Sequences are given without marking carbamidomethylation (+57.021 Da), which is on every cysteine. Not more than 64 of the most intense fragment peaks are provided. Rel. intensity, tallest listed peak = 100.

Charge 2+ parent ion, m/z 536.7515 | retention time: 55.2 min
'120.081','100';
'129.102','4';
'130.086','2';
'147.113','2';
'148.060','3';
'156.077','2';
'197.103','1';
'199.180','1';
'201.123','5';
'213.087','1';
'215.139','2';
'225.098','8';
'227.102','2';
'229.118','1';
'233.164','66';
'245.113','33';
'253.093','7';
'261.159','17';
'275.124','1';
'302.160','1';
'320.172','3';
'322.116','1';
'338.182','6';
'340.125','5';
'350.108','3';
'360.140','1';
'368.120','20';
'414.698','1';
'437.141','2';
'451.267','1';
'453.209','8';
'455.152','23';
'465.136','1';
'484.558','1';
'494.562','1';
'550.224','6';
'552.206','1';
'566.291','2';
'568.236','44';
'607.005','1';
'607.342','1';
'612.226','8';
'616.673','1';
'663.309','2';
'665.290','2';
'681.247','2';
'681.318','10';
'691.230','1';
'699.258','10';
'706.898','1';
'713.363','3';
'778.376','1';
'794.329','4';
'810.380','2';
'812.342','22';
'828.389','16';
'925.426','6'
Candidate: FLLSHDDPE, probability 99%
Mods: none | Molecular formula: C48H69N11O17 | Monoisotopic mass: 1071.4873 Da | Matched intensity: 78% | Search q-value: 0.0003 | Observed mass: 1071.488 Da | Stretches of unproven order: F1-L2, H5-D6
Fragment ions: 120.081 imm(F), 148.060 y1, 197.103 SH-CO internal, 201.123 LS internal, 213.087 DP internal, 225.098 SH internal, 227.102 y2-H2O, 233.164 a2, 245.113 y2, 253.093 HD internal, 261.159 b2, 320.172 LSH-H2O internal, 322.116 SHD-H2O internal, 338.182 LSH internal, 340.125 SHD internal, 360.140 y3, 368.120 HDD internal, 414.698 b7^2+, 451.267 LLSH internal, 453.209 LSHD internal, 455.152 SHDD internal, 612.226 y5, 681.247 y6-H2O, 699.258 y6, 713.363 b6, 794.329 y7-H2O, 810.380 b7-H2O, 812.342 y7, 828.389 b7

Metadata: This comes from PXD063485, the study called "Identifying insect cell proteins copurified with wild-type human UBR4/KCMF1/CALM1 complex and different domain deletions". The sample material stems from Trichoplusia ni. Sample conditions: strain: High Five cells; material: purified recombinant human UBR4/KCMF1/CALM1 complex with copurified insect proteins; extract: HisTrap affinity and size-exclusion purification. Peptides were generated by digestion with trypsin. Which instrument and fragmentation? Orbitrap Exploris 480 and HCD.